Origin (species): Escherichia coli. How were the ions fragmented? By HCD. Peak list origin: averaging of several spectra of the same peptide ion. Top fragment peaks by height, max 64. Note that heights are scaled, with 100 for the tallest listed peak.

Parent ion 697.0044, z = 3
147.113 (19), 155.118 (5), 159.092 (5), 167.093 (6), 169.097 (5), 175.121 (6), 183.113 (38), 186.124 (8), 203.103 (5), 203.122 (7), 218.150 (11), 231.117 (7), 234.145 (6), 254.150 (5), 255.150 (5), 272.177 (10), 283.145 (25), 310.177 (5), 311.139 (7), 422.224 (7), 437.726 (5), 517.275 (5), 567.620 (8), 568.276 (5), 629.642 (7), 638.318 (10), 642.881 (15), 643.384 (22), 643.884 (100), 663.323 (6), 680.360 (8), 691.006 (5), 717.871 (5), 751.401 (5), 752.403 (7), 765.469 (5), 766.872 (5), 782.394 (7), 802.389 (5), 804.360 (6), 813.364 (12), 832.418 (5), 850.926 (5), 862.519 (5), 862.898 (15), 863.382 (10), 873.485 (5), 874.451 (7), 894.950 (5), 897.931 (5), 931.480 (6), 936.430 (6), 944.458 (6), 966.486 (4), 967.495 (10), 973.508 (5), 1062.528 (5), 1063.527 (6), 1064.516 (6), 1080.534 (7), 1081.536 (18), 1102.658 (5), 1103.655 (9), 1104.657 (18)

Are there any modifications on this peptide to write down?
Yes, it bears carbamidomethylation on H12.

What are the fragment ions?
ion	m/z
y1 +K	147.113
y2 +A	218.150
y3++ +F	183.113
y6 +SEV	680.360
y7 +H[Carbamidomethyl]	874.451
y7++	437.726
y8 +V	973.508
y12++	717.871
y13++ +E	782.394
y14++ +H	850.926
y16+++ +GE	629.642
y17+++ +T	663.323
b2 +TT	203.103
b14++	813.364
b15++ +V	862.898
b16++ +F	936.430
b14-H2O++	804.360
precursor-H2O+++	691.006

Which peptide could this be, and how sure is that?
* TTGEHEVSFQVH[Carbamidomethyl]SEVFAK: 0.98